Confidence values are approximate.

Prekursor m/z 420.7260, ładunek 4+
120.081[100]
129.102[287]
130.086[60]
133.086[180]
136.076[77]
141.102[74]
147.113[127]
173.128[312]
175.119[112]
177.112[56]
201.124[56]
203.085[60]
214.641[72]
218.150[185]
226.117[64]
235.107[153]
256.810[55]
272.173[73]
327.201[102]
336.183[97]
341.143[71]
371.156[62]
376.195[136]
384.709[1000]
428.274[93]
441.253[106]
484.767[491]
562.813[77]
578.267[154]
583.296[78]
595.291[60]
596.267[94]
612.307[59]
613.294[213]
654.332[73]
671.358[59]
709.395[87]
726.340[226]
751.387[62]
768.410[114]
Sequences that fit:
* KNPSEGVSLPAGDRPR, 99%
Calculated monoisotopic mass: 1678.8751 Da | Matched intensity: 63% | Backbone bonds with an ion: 9 of 15 | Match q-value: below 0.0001 | Protein's organism: Mus musculus | Observed mass: 1678.875 Da
Peaks accounted for: 173.128 -> int(SL-CO) | 175.119 -> y1 | 201.124 -> int(SL) | 214.641 -> y3^2+ | 226.117 -> b2-NH3 | 256.810 -> y7^3+ | 272.173 -> y2 | 336.183 -> y6^2+ | 371.156 -> int(PSEG) | 376.195 -> y7-NH3^2+ | 384.709 -> y7^2+ | 428.274 -> y3 | 441.253 -> y8^2+ | 484.767 -> y9^2+ | 562.813 -> y11^2+ | 583.296 -> y5-NH3 | 595.291 -> b6-H2O | 596.267 -> b6-NH3 | 613.294 -> b6 | 654.332 -> y6-NH3 | 671.358 -> y6 | 751.387 -> y7-NH3 | 768.410 -> y7

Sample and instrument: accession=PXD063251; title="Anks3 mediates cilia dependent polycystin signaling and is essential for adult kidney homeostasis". organism=Mus musculus. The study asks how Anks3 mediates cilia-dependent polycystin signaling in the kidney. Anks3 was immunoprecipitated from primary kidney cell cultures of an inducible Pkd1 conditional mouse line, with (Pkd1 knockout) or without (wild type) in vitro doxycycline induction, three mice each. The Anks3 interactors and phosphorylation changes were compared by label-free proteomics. Experimental condition: strain: Pkd1 flox/flox; Pax8rtTA; TetOCre; material: primary kidney cell culture; extract: anti-Anks3 immunoprecipitate, 75 kDa gel band. Digestion enzyme: trypsin. MS/MS acquired on Q Exactive Plus.